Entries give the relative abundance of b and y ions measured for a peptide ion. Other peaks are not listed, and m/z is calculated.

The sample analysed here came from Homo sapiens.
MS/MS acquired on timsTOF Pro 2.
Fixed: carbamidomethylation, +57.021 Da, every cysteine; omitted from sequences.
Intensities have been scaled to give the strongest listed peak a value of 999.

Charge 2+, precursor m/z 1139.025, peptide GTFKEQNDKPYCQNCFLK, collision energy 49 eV
567.296 <999> y4+ | 809.397 <959> y6+ | 1048.506 <759> b9+ | 1145.559 <546> b10+ | 1229.544 <773> y9+

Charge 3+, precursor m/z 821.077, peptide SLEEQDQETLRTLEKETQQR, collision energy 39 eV
201.123 <798> b2+ | 330.166 <791> b3+ | 459.209 <557> b4+ | 516.278 <603> y8++ | 532.284 <510> y4+
587.267 <490> b5+ | 644.852 <402> y10++ | 661.326 <523> y5+ | 701.394 <442> y11++ | 702.294 <362> b6+
715.842 <67> b12++ | 751.918 <261> y12++ | 789.421 <362> y6+ | 816.439 <758> y13++ | 830.353 <362> b7+
880.469 <610> y14++ | 900.952 <650> b15++ | 918.464 <999> y7+ | 937.982 <516> y15++ | 959.395 <369> b8+
1002.011 <429> y16++ | 1031.548 <523> y8+ | 1066.533 <711> y17++ | 1080.027 <463> b18++ | 1131.054 <402> y18++
1132.596 <610> y9+ | 1187.596 <369> y19++ | 1543.760 <241> b13+ | 1672.802 <369> b14+

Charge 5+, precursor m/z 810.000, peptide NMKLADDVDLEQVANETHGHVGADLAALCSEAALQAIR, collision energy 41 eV
288.203 <444> y2+ | 359.240 <326> y3+ | 487.270 <481> b4+ | 487.299 <584> y4+ | 558.307 <200> b5+
559.785 <740> y10++ | 600.383 <999> y5+ | 622.795 <533> b11++ | 671.420 <540> y6+ | 673.334 <703> b6+
686.824 <932> b12++ | 742.457 <947> y7+ | 788.361 <400> b7+ | 871.500 <562> y8+ | 887.429 <252> b8+
943.944 <570> b17++ | 958.532 <629> y9+ | 983.512 <614> y19++ | 1002.456 <843> b9+ | 1012.023 <511> y20++
1012.473 <525> b18++ | 1040.984 <444> b19++ | 1118.562 <363> y10+ | 1187.558 <659> b22++ | 1244.583 <207> b11+
1280.590 <407> b24++ | 1288.138 <555> y25++ | 1408.169 <266> b27++ | 1466.223 <444> y28++

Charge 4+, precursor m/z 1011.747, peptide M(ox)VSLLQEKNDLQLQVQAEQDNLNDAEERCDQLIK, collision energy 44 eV
334.143 <837> b3+ | 447.227 <695> b4+ | 501.340 <685> y4+ | 560.311 <504> b5+ | 708.364 <999> b12++
764.906 <923> b13++ | 817.412 <86> b7+ | 828.935 <485> b14++ | 878.469 <495> b15++ | 916.926 <323> y15++
942.498 <799> b16++ | 945.507 <257> b8+ | 978.017 <809> b17++ | 980.955 <495> y16++ | 1045.476 <742> y17++
1080.995 <419> y18++ | 1145.024 <580> y19++ | 1174.577 <276> b10+ | 1190.583 <619> y9+ | 1194.558 <619> y20++
1258.588 <533> y21++ | 1287.661 <361> b11+ | 1315.130 <428> y22++ | 1379.159 <552> y23++ | 1528.804 <438> b13+

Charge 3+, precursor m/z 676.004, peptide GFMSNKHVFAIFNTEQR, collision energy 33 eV
303.178 <599> y2+ | 560.274 <756> b10++ | 647.311 <999> y5+ | 794.379 <625> y6+ | 802.421 <495> y13++
845.937 <643> y14++ | 901.435 <243> b8+ | 907.463 <356> y7+ | 911.457 <469> y15++ | 978.500 <217> y8+
1048.503 <191> b9+ | 1125.569 <617> y9+ | 1224.637 <365> y10+

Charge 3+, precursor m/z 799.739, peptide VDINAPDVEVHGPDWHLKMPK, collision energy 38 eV
328.187 <263> b3+ | 375.206 <479> y3+ | 442.230 <668> b4+ | 503.301 <149> y4+ | 513.267 <412> b5+
604.816 <601> y10++ | 616.385 <425> y5+ | 722.880 <297> y12++ | 787.401 <459> y13++ | 824.415 <270> b8+
836.935 <742> y14++ | 894.448 <560> y15++ | 939.523 <169> y7+ | 942.975 <999> y16++ | 953.457 <128> b9+
978.493 <648> y17++ | 1035.515 <635> y18++ | 1092.057 <513> y19++ | 1149.570 <607> y20++ | 1151.603 <223> y9+
1208.625 <283> y10+ | 1345.683 <216> y11+

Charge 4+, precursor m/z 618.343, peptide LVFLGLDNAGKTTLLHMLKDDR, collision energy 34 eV
213.160 <551> b2+ | 290.146 <999> y2+ | 360.228 <871> b3+ | 457.729 <799> y7++ | 570.813 <503> y9++
621.337 <551> y10++ | 646.352 <735> y5+ | 671.861 <695> y11++ | 735.909 <663> y12++ | 764.419 <567> y13++
777.392 <831> y6+ | 799.938 <599> y14++ | 856.959 <671> y15++ | 914.451 <607> y7+ | 914.473 <671> y16++
971.015 <567> y17++ | 999.525 <823> y18++ | 1000.546 <567> b10+ | 1027.535 <272> y8+ | 1056.068 <695> y19++
1241.667 <312> y10+ | 1342.715 <616> y11+ | 1527.831 <448> y13+

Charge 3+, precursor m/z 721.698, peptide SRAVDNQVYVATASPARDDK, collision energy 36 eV
351.182 <999> y6++ | 414.246 <490> b4+ | 430.217 <480> y8++ | 435.725 <854> b8++ | 480.741 <577> y9++
516.259 <659> y10++ | 517.257 <587> b9++ | 529.273 <92> b5+ | 566.791 <451> b10++ | 643.316 <121> b6+
647.325 <402> y12++ | 701.358 <402> y6+ | 771.374 <349> b7+ | 788.390 <514> y7+ | 859.427 <228> y8+
870.443 <194> b8+ | 951.477 <184> b18++ | 960.474 <364> y9+ | 960.477 <281> y18++ | 1031.512 <257> y10+
1033.506 <150> b9+ | 1130.580 <209> y11+ | 1132.575 <344> b10+ | 1203.612 <306> b11+ | 1293.643 <296> y12+
1375.696 <364> b13+ | 1392.712 <330> y13+

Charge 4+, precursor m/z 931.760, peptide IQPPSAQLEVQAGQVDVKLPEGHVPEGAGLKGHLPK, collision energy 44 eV
242.150 <503> b2+ | 436.255 <881> b4+ | 489.298 <763> y10++ | 551.330 <645> y5+ | 594.325 <480> b6+
602.346 <661> y12++ | 651.880 <755> y13++ | 748.920 <189> y15++ | 835.467 <653> b8+ | 849.531 <385> y8+
861.968 <275> y17++ | 918.510 <362> y18++ | 964.510 <488> b9+ | 1032.092 <488> y20++ | 1089.605 <834> y21++
1203.684 <543> y12+ | 1231.679 <362> y24++ | 1262.674 <574> b12+ | 1302.753 <488> y13+ | 1319.695 <999> b13+